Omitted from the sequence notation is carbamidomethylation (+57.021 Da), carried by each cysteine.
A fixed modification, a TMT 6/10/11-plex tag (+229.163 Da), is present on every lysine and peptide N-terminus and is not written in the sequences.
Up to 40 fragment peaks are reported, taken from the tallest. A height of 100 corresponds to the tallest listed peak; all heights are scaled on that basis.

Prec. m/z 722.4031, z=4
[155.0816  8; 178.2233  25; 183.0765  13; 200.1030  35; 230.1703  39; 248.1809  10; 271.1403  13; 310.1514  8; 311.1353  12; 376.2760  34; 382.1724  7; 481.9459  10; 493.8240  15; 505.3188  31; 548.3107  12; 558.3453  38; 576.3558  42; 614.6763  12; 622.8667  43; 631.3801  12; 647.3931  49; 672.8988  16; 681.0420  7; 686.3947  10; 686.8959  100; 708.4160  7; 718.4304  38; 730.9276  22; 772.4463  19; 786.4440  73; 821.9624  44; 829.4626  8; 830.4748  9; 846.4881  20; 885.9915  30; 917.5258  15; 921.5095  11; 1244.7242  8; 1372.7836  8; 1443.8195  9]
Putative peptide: LKQSAEEQAQAQAQAQAAAEK
How sure: almost certain, 99%
PTMs: only the fixed ones; Chemical formula: C114[13C]12H211N32[15N]3O41; Theoretical neutral mass: 2885.5815 Da; Matched intensity: 76%; Bond coverage: 16 of 20; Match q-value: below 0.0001; Organism: Mus musculus; Precursor neutral mass: 2885.583 Da; Order not fixed by the main ion series: L1-A5
Peaks accounted for: 376.2760: y1 +K, 505.3188: y2 +E, 576.3558: y3 +A, 647.3931: y4 +A, 718.4304: y5 +A, 846.4881: y6 +Q, 917.5258: y7 +A, 493.8240: b5^2+, 558.3453: b6^2+ +E, 1244.7242: b7 +E, 622.8667: b7^2+, 1372.7836: b8 +Q, 686.8959: b8^2+, 1443.8195: b9 +A, 786.4440: b10^2+ +Q, 821.9624: b11^2+ +A, 885.9915: b12^2+ +Q, 921.5095: b13^2+ +A, 829.4626: y6-NH3, 200.1030: internal QA, 271.1403: internal AQA, 230.1703: whole tag

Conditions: Origin (species): Mus musculus. Sample conditions: strain: mouse embryonic fibroblasts; material: cells; medium: 25 mM glucose medium; extract: Fe-NTA phosphopeptide enrichment; mixed genotypes: IRE1 knockout and IRE1 knockout with IRE1-HA re-expression. The protease here was trypsin. The peptide ions were fragmented by HCD; the mass spectrometer was Orbitrap Fusion Lumos.